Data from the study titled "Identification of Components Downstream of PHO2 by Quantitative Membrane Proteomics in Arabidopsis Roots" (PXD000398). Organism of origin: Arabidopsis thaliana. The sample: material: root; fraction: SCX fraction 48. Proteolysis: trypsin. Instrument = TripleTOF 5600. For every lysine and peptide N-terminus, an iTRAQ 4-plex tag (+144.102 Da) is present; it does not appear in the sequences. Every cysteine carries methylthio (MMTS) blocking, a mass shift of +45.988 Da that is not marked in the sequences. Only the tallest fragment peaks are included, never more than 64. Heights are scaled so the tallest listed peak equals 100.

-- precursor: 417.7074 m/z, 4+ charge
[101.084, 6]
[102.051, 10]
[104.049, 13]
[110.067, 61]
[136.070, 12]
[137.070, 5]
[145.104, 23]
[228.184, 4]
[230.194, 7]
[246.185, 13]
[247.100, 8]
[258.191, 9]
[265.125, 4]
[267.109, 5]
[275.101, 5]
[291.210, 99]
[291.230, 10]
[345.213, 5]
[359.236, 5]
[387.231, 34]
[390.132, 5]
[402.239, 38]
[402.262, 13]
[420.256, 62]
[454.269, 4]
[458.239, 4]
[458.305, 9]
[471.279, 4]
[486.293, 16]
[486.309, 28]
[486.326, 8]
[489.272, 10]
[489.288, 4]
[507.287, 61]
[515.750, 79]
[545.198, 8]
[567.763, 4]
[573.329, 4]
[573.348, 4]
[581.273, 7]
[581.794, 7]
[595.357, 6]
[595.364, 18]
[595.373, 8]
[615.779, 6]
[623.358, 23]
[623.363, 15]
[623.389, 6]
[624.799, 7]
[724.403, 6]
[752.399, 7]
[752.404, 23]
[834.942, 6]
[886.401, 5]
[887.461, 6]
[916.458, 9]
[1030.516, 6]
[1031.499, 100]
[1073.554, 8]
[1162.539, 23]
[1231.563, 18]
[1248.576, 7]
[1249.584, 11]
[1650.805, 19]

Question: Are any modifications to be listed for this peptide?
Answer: No modification to report.

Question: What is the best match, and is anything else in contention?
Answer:
1. LEVHEYDMSEK [0.90]
2. IEVHEYDMSEK [0.05]
I/L variants: identical fragment masses.

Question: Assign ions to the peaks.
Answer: 291.210 = y1+, 420.256 = y2+, 507.287 = y3+, 258.191 = b1+, 387.231 = b2+, 486.309 = b3+, 623.363 = b4+, 752.404 = b5+, 458.239 = b6++, 1030.516 = b7+, 515.750 = b7++, 581.273 = b8++, 1248.576 = b9+, 624.799 = b9++, 402.239 = y2-H2O+, 489.272 = y3-H2O+, 615.779 = b9-H2O++, 230.194 = a1+, 359.236 = a2+, 458.305 = a3+, 595.364 = a4+, 267.109 = internal HE, 545.198 = internal HEYD, 1249.584 = b9+ isotope

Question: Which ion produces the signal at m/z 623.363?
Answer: Assignment for m/z 623.363: b4+, i.e. the first 4 residues (LEVH), charge 1+.

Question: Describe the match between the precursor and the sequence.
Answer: The expected m/z is 417.7102, making the error -6.7 ppm.